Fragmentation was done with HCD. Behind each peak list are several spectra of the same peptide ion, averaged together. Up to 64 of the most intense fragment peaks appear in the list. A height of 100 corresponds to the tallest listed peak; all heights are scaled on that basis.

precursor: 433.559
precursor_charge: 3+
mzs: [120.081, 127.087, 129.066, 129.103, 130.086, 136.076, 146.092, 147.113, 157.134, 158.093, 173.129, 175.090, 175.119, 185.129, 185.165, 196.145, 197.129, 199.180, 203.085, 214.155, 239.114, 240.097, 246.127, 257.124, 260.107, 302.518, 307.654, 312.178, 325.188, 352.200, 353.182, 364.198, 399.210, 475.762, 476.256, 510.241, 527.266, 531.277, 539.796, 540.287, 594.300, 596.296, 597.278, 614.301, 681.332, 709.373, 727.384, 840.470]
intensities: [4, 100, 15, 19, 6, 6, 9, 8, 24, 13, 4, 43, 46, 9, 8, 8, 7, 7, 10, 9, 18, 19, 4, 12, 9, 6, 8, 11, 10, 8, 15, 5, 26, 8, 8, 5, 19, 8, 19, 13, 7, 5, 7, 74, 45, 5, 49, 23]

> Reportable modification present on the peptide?
No, there is none to report.

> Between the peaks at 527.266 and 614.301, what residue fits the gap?
The gap amounts to 87.035; the matching residue is serine (S) at residue mass 87.032.

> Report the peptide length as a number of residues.
It contains 11 residues.

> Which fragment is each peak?
y1 at 175.12; y2 at 312.18; y3 at 399.21; y4 at 527.27; y5 at 614.30; y5++ at 307.65; y6 at 727.38; y6++ at 364.20; y7 at 840.47; b2 at 203.09; y1-NH3 at 158.09; y4-NH3 at 510.24; y5-H2O at 596.30; y5-NH3 at 597.28; y6-H2O at 709.37; y8-H2O++ at 475.76; y8-NH3++ at 476.26; y9-H2O++ at 539.80; y9-NH3++ at 540.29; a2 at 175.09; internal-QQ at 257.12; internal-MQ at 260.11

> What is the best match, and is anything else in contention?
* AMQQILSQSHR (very high)

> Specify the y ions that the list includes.
y1, y2, y3, y4, y5, y6 and y7.

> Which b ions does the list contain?
b2.

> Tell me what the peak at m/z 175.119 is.
The signal at m/z 175.119 is annotated y1: the last residue (R), charge 1+.